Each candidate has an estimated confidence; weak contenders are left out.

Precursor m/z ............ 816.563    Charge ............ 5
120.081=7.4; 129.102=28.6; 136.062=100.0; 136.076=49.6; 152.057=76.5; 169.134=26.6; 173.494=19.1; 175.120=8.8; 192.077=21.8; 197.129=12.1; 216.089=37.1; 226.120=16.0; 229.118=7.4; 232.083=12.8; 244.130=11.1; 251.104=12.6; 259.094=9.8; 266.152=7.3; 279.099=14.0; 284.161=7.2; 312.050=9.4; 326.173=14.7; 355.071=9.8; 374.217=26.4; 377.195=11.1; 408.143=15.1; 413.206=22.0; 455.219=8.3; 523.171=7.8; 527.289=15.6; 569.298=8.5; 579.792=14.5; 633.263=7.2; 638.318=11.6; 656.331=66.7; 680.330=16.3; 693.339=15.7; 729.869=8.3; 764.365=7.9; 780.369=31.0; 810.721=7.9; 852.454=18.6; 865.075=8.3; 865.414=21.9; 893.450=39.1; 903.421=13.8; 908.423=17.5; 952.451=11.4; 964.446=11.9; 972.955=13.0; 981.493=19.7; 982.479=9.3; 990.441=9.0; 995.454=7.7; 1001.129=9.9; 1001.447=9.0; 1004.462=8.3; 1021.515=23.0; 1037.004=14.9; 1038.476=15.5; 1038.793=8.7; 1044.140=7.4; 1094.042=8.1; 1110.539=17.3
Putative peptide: DKPSVEPVEEYDYEDLKESSNS(ph)VSNHQLSGFDQAR
Conf.: toss-up
Also possible: DKPSVEPVEEYDYEDLKESS(ph)NSVSNHQLSGFDQAR (long shot); DKPSVEPVEEYDYEDLKES(ph)SNSVSNHQLSGFDQAR (long shot)
Localization is not certain.
Protein: HBS1-like protein (HBS1L, Q9Y450)
Matched peaks (top candidate):
immonium F	120.081
immonium Y	136.076
PV-CO internal	169.134
y1	175.120
PV internal	197.129
b2-H2O	226.120
VE internal	229.118
b2	244.130
YD-CO internal	251.104
EE internal	259.094
PSV-H2O internal	266.152
YD internal	279.099
PSV internal	284.161
VEP internal	326.173
y3	374.217
b7^2	377.195
EYD internal	408.143
PSVE internal	413.206
EPVE internal	455.219
DYED internal	523.171
b5	527.289
y10^2	579.792
b6-H2O	638.318
b6	656.331
y12^2	680.330
y6	693.339
y13^2	729.869
y14-H3PO4^2	764.365
y7	780.369
b8	852.454
y8	893.450
y17-H3PO4^2	908.423
y18-H3PO4^2	972.955
b9	981.493
y25^3	990.441
y9	1021.515
y19-H3PO4^2	1037.004
b10	1110.539

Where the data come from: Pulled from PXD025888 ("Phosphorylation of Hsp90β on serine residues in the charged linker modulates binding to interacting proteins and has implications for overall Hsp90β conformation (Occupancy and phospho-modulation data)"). Organism: Homo sapiens. The data come from Orbitrap Fusion.